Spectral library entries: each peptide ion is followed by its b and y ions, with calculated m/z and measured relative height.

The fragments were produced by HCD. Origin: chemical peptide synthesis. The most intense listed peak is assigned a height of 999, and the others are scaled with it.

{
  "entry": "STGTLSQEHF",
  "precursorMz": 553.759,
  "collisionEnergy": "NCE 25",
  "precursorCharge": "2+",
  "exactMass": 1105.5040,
  "productMz": [166.086,189.087,246.108,303.145,347.156,380.685,431.209,432.188,459.719,460.240,471.220,510.243,547.272,560.246,647.278,760.362,861.410,918.432,1019.479],
  "ab": [30,909,50,190,260,90,40,120,130,110,40,140,20,140,889,470,160,999,10],
  "ion": ["y1+","b2+","b3+","y2+","b4+","y6++","y7++","y3+","y8++","b5+","b9++","y9++","b6+","y4+","y5+","y6+","y7+","y8+","y9+"]
}

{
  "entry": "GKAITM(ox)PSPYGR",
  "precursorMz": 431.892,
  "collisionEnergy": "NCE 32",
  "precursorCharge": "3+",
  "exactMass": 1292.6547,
  "productMz": [175.119,186.124,232.140,246.632,257.161,309.668,370.245,395.204,471.293,492.257,579.289,618.328,676.341],
  "ab": [130,90,30,40,30,20,30,70,50,999,80,100,360],
  "ion": ["y1+","b2+","y2+","y4++","b3+","b6++","b4+","y3+","b5+","y4+","y5+","b6+","y6+"]
}

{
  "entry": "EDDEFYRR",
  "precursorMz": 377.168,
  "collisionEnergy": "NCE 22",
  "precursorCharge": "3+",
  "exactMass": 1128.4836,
  "productMz": [166.114,175.119,245.077,247.645,321.180,385.701,443.214,500.728],
  "ab": [30,40,60,260,599,450,999,480],
  "ion": ["y2++","y1+","b2+","y3++","y4++","y5++","y6++","y7++"]
}

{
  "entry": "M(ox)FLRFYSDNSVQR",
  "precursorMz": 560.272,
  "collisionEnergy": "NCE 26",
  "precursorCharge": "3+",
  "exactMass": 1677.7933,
  "productMz": [175.119,282.652,295.111,302.164,303.178,356.186,359.678,402.246,403.194,408.195,437.718,481.234,489.278,538.747,564.296,595.769,603.321,636.310,639.285,692.852,711.365,718.348,766.386,805.380,874.428,961.460,968.443,1076.487,1115.512,1190.530],
  "ab": [130,110,160,60,330,100,20,410,70,100,110,110,539,200,130,70,579,360,130,999,280,390,490,629,230,100,70,140,20,20],
  "ion": ["y1+","b4++","b2+","y5++","y2+","b5++","y6++","y3+","y7++","b3+","b6++","b7++","y4+","b8++","b4+","b9++","y5+","y10++","b10++","y11++","b5+","y6+","y12++","y7+","b6+","b7+","y8+","b8+","y9+","b9+"]
}

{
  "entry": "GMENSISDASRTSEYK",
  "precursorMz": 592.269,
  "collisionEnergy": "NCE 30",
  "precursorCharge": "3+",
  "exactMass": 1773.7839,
  "productMz": [147.113,189.069,310.176,318.112,432.155,435.719,471.238,519.187,526.251,528.751,572.267,627.298,628.810,672.326,729.347,783.400,793.868,870.432,941.469,1056.496,1143.528,1148.500,1256.612,1343.644],
  "ab": [230,410,500,110,10,10,180,20,40,120,999,20,440,649,749,10,869,80,140,110,440,70,60,40],
  "ion": ["y1+","b2+","y2+","b3+","b4+","y7++","y8++","b5+","y4+","y9++","y10++","y5+","y11++","y12++","y13++","y6+","y14++","y7+","y8+","y9+","y10+","b11+","y11+","y12+"]
}

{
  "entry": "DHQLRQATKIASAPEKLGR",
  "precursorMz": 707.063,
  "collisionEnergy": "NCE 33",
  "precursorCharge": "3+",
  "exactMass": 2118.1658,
  "productMz": [175.119,253.093,350.211,381.152,385.730,425.220,464.764,473.319,475.744,521.306,539.791,585.354,596.333,631.852,675.368,699.415,710.886,770.452,849.433,857.484,870.018,928.521,934.047,950.480,1041.605,1078.575],
  "ab": [636,409,136,136,45,91,91,136,136,91,500,91,318,227,136,999,136,182,136,545,91,636,136,227,227,91],
  "ion": ["y1+","b2+","y6++","b3+","y7++","b7++","y9++","y4+","b8++","y10++","b9++","y11++","b10++","b11++","b12++","y6+","b13++","y7+","b7+","y8+","y16++","y9+","y17++","b8+","y10+","b9+"]
}